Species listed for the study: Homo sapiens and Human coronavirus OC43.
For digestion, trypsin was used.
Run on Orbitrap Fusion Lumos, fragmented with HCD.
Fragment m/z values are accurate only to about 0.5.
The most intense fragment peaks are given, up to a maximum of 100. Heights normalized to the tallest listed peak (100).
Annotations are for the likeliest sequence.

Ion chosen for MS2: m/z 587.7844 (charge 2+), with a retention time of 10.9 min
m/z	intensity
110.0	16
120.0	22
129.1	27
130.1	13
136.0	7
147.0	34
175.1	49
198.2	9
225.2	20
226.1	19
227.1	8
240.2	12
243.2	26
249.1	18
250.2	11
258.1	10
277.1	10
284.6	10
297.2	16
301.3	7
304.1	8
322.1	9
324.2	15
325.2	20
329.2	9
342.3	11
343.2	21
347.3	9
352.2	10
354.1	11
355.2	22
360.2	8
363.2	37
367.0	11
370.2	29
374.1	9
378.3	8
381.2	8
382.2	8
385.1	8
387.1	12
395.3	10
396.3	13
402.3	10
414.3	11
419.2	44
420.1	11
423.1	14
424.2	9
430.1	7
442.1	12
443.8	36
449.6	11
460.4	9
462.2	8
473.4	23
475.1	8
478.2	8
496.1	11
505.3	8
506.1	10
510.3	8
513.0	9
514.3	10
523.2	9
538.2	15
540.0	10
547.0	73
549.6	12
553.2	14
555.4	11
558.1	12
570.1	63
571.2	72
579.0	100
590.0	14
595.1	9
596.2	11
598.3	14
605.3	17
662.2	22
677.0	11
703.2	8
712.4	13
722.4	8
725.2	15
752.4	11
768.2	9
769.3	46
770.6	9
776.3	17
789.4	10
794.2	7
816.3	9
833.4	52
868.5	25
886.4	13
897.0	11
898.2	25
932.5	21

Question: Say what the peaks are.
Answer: y1 = 175.1, y2 = 322.1, y3 = 419.2, y5 = 605.3, y7 = 776.3, y8 = 833.4, y9 = 932.5, b2 = 243.2, b3 = 342.3, b6 = 570.1, y2-H2O = 304.1, b2-H2O = 225.2, b3-H2O = 324.2, b3-NH3 = 325.2, b4-H2O = 381.2, b6-NH3 = 553.2, parent-H2O^2+ = 579.0, y3 isotope = 420.1

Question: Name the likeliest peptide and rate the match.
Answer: {"QNVGNGSVPM(ox)R": "very high, 99%"}

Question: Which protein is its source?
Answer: Adenomatous polyposis coli protein (APC, P25054, Homo sapiens), residues 2704 to 2714.

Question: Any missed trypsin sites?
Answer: Missed sites: 0.

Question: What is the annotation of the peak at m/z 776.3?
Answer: m/z: 776.3 | Ion: y7 | Description: the last 7 residues (NGSVPMR), charge 1+

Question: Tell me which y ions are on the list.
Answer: y1, y2, y3, y5, y7, y8 and y9.